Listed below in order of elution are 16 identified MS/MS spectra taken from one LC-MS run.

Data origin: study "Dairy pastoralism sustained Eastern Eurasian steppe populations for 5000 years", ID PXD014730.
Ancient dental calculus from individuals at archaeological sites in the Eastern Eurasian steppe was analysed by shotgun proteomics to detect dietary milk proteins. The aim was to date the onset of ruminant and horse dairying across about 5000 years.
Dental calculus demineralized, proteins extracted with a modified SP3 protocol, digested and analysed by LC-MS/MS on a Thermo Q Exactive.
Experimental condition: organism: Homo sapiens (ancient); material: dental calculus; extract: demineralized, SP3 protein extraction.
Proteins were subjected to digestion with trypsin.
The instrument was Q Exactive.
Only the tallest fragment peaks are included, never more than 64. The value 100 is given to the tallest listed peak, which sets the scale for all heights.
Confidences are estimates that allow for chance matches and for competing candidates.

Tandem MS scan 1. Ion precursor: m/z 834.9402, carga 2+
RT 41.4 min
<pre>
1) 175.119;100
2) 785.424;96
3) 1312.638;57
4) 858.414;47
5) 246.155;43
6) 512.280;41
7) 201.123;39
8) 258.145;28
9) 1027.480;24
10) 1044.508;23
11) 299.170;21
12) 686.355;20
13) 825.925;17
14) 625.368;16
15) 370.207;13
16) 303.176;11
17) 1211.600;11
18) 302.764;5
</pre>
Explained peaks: {"175.119": "y1", "785.424": "y6", "512.280": "b6", "201.123": "int(IS)", "258.145": "int(ISG)", "1027.480": "y9-NH3", "1044.508": "y9", "299.170": "b3", "686.355": "y5", "825.925": "prec-H2O++", "625.368": "b7", "370.207": "b4", "1211.600": "y11-NH3"}
Candidates, best first:
1. GIQAAAISGDVPQ(deam)RER (high, 85%)
2. something unlisted (very low, 15%)
Precursor mass error: +4.0 ppm | Intensity explained: 73% | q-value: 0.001 | Residues whose order the peaks leave open: G1-Q3, S8-D10, P12-E15

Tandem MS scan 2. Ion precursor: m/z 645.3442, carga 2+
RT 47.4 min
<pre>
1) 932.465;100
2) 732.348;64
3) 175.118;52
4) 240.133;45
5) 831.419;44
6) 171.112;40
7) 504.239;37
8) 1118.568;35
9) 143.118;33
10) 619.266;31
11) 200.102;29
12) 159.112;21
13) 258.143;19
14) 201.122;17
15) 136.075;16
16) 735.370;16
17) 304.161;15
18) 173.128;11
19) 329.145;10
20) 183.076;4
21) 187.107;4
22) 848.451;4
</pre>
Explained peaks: {"932.465": "y8", "732.348": "y6", "175.118": "y1", "240.133": "b3-H2O", "831.419": "y7", "171.112": "b2", "504.239": "y4", "1118.568": "y10", "143.118": "a2", "619.266": "y5", "159.112": "int(SV-CO)", "258.143": "b3", "201.122": "int(VT)", "304.161": "y2", "173.128": "int(VT-CO)", "187.107": "int(SV)"}
Candidates, best first:
1. VASVTVLDAEER as its M+1 isotope (very high, 99%)
Intensity explained: 88% | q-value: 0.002 | Residues whose order the peaks leave open: V1-A2, A9-E10

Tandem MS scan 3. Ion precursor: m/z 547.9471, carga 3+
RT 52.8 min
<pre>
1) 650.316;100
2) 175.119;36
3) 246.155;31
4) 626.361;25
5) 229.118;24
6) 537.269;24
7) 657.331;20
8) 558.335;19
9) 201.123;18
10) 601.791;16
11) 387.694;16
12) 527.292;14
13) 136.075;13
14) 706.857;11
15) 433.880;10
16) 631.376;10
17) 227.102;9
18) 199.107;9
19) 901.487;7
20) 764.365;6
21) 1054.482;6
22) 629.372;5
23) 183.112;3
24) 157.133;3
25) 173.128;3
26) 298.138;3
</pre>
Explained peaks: {"650.316": "y12++", "175.119": "y1", "246.155": "y2", "229.118": "b2", "537.269": "y10++", "201.123": "a2", "601.791": "y11++", "387.694": "y7++", "706.857": "y13++", "433.880": "y12+++", "227.102": "int(PE)", "199.107": "int(PE-CO)", "764.365": "y14++", "298.138": "int(PEA)"}
Candidates, best first:
1. IDIPEAIDEGRGEAR as its M+1 isotope (very high, 99%)
Intensity explained: 71% | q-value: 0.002 | Residues whose order the peaks leave open: A6-D8, E9-E13

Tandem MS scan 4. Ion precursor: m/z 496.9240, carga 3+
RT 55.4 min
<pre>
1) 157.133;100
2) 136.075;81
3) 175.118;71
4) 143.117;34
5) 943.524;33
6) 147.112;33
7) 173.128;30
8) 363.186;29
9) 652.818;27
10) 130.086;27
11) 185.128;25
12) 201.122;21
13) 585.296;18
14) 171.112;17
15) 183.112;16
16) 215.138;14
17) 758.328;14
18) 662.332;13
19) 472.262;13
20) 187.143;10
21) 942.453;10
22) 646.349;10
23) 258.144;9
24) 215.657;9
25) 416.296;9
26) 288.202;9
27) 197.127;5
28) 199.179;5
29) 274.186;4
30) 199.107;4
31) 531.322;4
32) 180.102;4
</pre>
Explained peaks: {"157.133": "a2", "147.112": "y1", "173.128": "int(LS-CO)", "363.186": "y3", "652.818": "y11++", "130.086": "y1-NH3", "185.128": "b2", "201.122": "int(LS)", "585.296": "b5", "183.112": "int(LS-H2O)", "662.332": "y6", "942.453": "b8", "258.144": "y2-H2O"}
Candidates, best first:
1. AIQ(deam)RDIEDALSEK (high, 95%)
Precursor mass error: +2.3 ppm | Intensity explained: 51% | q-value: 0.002 | Residues whose order the peaks leave open: A1-I2, Q3-D5, I6-E7, A9-L10, S11-E12

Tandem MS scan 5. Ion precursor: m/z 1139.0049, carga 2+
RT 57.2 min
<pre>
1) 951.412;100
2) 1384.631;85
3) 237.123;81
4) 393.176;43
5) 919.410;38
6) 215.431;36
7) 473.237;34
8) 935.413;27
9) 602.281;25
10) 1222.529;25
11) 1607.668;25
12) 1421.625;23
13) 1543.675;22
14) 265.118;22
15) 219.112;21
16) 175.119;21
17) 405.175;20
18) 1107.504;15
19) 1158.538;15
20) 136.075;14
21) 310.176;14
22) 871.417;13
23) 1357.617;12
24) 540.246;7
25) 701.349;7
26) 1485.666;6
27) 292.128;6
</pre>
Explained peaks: {"237.123": "a2", "393.176": "b3", "473.237": "y3", "935.413": "y7", "602.281": "y4", "1222.529": "y10", "1421.625": "y12", "265.118": "b2", "405.175": "int(QFE)", "1107.504": "y9", "136.075": "imm. Y", "310.176": "y2", "871.417": "y7-CH4SO", "1357.617": "y12-CH4SO", "540.246": "b4", "701.349": "y5", "292.128": "int(YQ)"}
Candidates, best first:
1. TYQFEGEAQDTASM(ox)VEYYK as its M+1 isotope (high, 90%)
Intensity explained: 51% | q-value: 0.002 | Residues whose order the peaks leave open: T1-Y2, E5-E7, A8-Q9, T11-A12, S13-M14, Y18-K19

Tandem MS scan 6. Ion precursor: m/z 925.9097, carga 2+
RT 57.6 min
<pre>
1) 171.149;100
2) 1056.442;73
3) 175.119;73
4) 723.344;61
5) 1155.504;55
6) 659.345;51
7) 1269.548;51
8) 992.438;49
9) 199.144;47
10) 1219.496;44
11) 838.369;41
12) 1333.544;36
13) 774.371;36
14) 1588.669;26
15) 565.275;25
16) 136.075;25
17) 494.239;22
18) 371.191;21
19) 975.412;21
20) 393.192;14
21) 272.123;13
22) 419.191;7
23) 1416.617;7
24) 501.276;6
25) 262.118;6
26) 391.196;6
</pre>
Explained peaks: {"171.149": "a2", "1056.442": "y9", "175.119": "y1", "723.344": "y7", "1155.504": "y10-CH4SO", "659.345": "y7-CH4SO", "1269.548": "y11-CH4SO", "992.438": "y9-CH4SO", "199.144": "b2", "1219.496": "y10", "838.369": "y8", "1333.544": "y11", "774.371": "y8-CH4SO", "1588.669": "y14-CH4SO", "565.275": "y5", "136.075": "imm. Y", "494.239": "y4", "371.191": "b4", "393.192": "y3", "272.123": "int(VGD)", "419.191": "int(VGDF)", "1416.617": "y12-CH4SO", "501.276": "y5-CH4SO", "262.118": "int(FN)"}
Candidates, best first:
1. VVGDFNYW(diox)DGTATAM(ox)R (high, 90%)
Precursor mass error: +5.8 ppm | Intensity explained: 97% | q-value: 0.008 | Residues whose order the peaks leave open: G3-D4, G10-T11, A14-M15

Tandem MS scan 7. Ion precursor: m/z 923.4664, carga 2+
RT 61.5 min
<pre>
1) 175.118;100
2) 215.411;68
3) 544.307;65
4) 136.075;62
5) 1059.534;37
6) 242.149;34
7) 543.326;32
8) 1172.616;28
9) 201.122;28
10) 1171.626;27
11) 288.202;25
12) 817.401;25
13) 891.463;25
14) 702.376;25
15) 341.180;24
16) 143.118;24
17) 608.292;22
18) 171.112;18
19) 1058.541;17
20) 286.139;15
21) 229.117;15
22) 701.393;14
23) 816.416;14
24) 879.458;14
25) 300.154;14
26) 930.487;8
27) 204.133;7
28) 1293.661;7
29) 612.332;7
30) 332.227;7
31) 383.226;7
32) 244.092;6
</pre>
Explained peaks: {"544.307": "y5", "1059.534": "y10", "1172.616": "y11", "817.401": "y8", "891.463": "prec-CH4SO++", "702.376": "y7", "341.180": "int(PN(deam)K)", "143.118": "a2", "171.112": "b2", "286.139": "b3", "930.487": "y9", "204.133": "y2", "332.227": "y3"}
Candidates, best first:
1. GLDQLM(ox)IELDGTPN(deam)KGK (high, 95%)
Precursor mass error: -0.4 ppm | Intensity explained: 37% | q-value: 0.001 | Residues whose order the peaks leave open: G1-L2, Q4-M6, G11-T12, P13-N14, G16-K17

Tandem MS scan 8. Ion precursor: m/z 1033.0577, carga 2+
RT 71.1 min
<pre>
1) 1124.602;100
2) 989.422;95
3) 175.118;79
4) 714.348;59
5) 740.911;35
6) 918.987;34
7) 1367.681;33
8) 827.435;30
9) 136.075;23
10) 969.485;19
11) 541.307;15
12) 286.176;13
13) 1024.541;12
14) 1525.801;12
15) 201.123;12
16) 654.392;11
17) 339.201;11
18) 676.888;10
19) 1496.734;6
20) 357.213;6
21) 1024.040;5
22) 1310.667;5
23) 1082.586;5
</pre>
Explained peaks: {"1124.602": "y11", "175.118": "y1", "714.348": "y7", "1367.681": "y14", "827.435": "y8", "286.176": "b3", "1024.541": "prec-NH3++", "201.123": "int(TV)", "339.201": "b4-H2O", "1496.734": "y15", "357.213": "b4", "1024.040": "prec-H2O++", "1310.667": "y13"}
Candidates, best first:
1. SVVAVLEGGEPTVIPNAEGAR (high, 90%)
Precursor mass error: +7.6 ppm | Intensity explained: 59% | Residues whose order the peaks leave open: S1-V3, V5-L6, G9-E10, P11-V13, P15-A20

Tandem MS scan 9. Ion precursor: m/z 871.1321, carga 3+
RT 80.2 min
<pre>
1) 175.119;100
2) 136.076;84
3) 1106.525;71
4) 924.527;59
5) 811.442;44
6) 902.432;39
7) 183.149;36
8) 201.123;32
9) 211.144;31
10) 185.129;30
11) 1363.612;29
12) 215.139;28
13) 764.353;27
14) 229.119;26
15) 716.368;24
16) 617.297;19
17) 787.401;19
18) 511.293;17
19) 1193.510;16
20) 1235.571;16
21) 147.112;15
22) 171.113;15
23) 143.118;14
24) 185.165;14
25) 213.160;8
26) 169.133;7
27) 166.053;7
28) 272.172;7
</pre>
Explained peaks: {"175.119": "y1", "1106.525": "y10", "924.527": "b9", "811.442": "b8", "902.432": "y8", "183.149": "int(LP-CO)", "201.123": "int(VT)", "211.144": "int(LP)", "1363.612": "y13", "229.119": "int(VE)", "716.368": "y6", "617.297": "y5", "787.401": "y7", "511.293": "b5", "1235.571": "y11", "171.113": "int(LG)", "143.118": "int(LG-CO)"}
Candidates, best first:
1. ARPSVTAQLPLLGAEGFDAVENQAR as its M+1 isotope (high, 90%)
Intensity explained: 71% | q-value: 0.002 | Residues whose order the peaks leave open: A1-V5, T6-Q8, P10-L12, G13-A14, G16-F17, E21-A24

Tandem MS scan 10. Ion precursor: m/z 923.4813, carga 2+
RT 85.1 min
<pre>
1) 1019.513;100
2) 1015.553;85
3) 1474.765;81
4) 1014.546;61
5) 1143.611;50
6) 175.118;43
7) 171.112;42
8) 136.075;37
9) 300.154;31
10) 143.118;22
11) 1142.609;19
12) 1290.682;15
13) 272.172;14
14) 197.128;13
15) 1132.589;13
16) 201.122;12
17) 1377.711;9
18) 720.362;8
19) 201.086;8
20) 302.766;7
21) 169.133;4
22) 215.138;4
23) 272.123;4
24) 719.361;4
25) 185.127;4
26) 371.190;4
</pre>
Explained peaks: {"1015.553": "y8", "1474.765": "y13", "1143.611": "y10", "175.118": "y1", "171.112": "b2", "300.154": "b3", "143.118": "a2", "1290.682": "y11", "272.172": "y2", "197.128": "int(PV)", "1377.711": "y12", "720.362": "y5", "201.086": "int(AE)", "169.133": "int(PV-CO)", "371.190": "b4"}
Candidates, best first:
1. VAEAPSFGAPVVFWDPR as its M+1 isotope (high, 90%)
Intensity explained: 62% | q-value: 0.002 | Residues whose order the peaks leave open: V1-A2, G8-A9, P10-V12, F13-D15

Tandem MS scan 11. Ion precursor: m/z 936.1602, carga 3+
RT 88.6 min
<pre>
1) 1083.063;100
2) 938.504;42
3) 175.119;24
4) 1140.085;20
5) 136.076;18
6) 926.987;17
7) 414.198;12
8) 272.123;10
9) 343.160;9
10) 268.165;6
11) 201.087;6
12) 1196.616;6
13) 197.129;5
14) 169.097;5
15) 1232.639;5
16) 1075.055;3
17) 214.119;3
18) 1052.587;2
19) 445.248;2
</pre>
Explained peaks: {"1083.063": "y19++", "175.119": "y1", "1140.085": "y20++", "926.987": "y16++", "414.198": "b5", "272.123": "int(AAE)", "343.160": "b4", "201.087": "int(AE)", "1196.616": "y21++", "197.129": "int(PV)", "214.119": "b3"}
Candidates, best first:
1. AAAEALNPNTPVSEIEDLVNSRPIER as its M+1 isotope (high, 90%)
Intensity explained: 72% | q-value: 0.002 | Residues whose order the peaks leave open: P8-T10, P11-E25

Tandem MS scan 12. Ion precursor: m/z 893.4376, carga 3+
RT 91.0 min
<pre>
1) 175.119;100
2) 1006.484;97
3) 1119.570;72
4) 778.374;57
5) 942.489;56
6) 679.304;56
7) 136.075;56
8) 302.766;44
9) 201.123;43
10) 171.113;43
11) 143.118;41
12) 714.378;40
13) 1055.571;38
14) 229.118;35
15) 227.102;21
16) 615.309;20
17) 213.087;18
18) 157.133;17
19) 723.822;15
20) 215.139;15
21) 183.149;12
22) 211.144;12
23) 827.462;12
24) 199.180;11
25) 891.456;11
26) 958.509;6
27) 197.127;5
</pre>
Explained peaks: {"175.119": "y1", "1006.484": "y8", "1119.570": "y9", "778.374": "y6", "942.489": "y8-CH4SO", "679.304": "y5", "201.123": "int(LD-CO)", "171.113": "b2", "143.118": "a2", "714.378": "y6-CH4SO", "1055.571": "y9-CH4SO", "229.118": "int(LD)", "615.309": "y5-CH4SO", "723.822": "b13++", "827.462": "y7-CH4SO", "891.456": "y7", "958.509": "b9"}
Candidates, best first:
1. VALNKSDMVDDEELLDLVEM(ox)EVR (high, 90%)
Precursor mass error: +3.1 ppm | Intensity explained: 78% | Residues whose order the peaks leave open: V1-A2, L3-V9, D10-E13, E19-V22

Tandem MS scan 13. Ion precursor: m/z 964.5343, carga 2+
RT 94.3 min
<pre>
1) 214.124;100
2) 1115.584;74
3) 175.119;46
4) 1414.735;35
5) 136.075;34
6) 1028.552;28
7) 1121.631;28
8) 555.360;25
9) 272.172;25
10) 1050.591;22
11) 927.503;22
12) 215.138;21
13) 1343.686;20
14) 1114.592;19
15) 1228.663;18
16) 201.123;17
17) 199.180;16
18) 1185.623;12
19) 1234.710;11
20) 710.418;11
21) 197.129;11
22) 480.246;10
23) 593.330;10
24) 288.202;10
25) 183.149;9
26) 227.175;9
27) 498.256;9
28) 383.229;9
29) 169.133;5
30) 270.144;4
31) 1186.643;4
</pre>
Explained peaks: {"1115.584": "y10", "175.119": "y1", "1414.735": "y13", "1028.552": "y9", "555.360": "y5", "927.503": "y8", "1343.686": "y12", "1228.663": "y11", "201.123": "int(LS)", "199.180": "a2", "288.202": "y2", "227.175": "b2", "383.229": "b4-H2O"}
Candidates, best first:
1. LLSSLADLSTGWQ(deam)PAVLR (high, 95%)
Precursor mass error: +6.5 ppm | Intensity explained: 49% | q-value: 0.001 | Residues whose order the peaks leave open: S3-L5, G11-Q13, P14-V16

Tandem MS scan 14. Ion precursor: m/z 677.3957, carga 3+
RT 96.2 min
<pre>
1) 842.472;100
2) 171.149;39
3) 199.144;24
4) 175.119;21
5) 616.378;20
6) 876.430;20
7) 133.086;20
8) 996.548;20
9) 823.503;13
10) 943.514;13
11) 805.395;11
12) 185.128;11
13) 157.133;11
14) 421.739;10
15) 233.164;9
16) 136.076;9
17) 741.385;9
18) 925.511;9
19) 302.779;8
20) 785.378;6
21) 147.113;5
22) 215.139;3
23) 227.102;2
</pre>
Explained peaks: {"842.472": "y8", "171.149": "a2", "199.144": "b2", "175.119": "y1", "616.378": "y6", "943.514": "y9", "185.128": "int(AL)", "157.133": "int(AL-CO)", "421.739": "y8++", "925.511": "y9-H2O", "215.139": "int(LT)", "227.102": "int(PE)"}
Candidates, best first:
1. VVFLTGITAALTPETAAVVR as its M+1 isotope (high, 90%)
Intensity explained: 67% | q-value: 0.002 | Residues whose order the peaks leave open: F3-L11, P13-E14, T15-V19

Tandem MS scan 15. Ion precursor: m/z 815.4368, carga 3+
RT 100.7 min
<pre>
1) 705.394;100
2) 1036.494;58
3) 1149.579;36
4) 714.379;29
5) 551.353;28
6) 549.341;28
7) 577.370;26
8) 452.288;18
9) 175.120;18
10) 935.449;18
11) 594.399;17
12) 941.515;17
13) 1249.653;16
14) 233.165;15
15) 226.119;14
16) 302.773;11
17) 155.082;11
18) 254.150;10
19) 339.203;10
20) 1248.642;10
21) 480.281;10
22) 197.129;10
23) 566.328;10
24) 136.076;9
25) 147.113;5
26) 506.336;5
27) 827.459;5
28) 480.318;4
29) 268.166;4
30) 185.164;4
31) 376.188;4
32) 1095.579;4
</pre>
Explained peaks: {"705.394": "y6", "1036.494": "y9", "1149.579": "y10", "714.379": "b7", "452.288": "int(PAGIL)", "935.449": "y8", "941.515": "b9", "1249.653": "y11 isotope", "233.165": "a2", "226.119": "int(PQ)", "155.082": "int(PG)", "254.150": "int(PGV)", "339.203": "int(PAGI)", "1248.642": "y11", "480.281": "y4", "566.328": "int(PAGILN)", "136.076": "imm. Y", "147.113": "y1", "827.459": "b8", "376.188": "b3", "1095.579": "b11"}
Candidates, best first:
1. LFDPAGILNPGVVLTDDPQGYLK as its M+2 isotope (very high, 98%)
Intensity explained: 72% | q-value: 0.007 | Residues whose order the peaks leave open: L1-D3, P4-I7, P10-G11, P18-Q19, G20-L22

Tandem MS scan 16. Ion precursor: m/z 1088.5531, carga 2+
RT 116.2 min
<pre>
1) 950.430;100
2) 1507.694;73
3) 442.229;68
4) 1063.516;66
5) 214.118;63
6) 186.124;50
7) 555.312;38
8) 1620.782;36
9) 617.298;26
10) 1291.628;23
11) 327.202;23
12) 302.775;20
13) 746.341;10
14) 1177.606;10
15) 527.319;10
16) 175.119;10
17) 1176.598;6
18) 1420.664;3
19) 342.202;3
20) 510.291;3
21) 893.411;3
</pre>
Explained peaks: {"950.430": "y8", "1507.694": "y13", "442.229": "b4", "1063.516": "y9", "214.118": "b2", "186.124": "a2", "555.312": "b5", "1620.782": "y14", "617.298": "y5", "1291.628": "y11", "327.202": "b3", "746.341": "y6", "1177.606": "y10 isotope", "527.319": "a5", "175.119": "y1", "1176.598": "y10", "1420.664": "y12", "342.202": "int(LDI)", "893.411": "y7"}
Candidates, best first:
1. NVLDIISEDILGFEANEQR as its M+1 isotope (very high, 99%)
Intensity explained: 97% | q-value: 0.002 | Residues whose order the peaks leave open: N1-V2, A15-Q18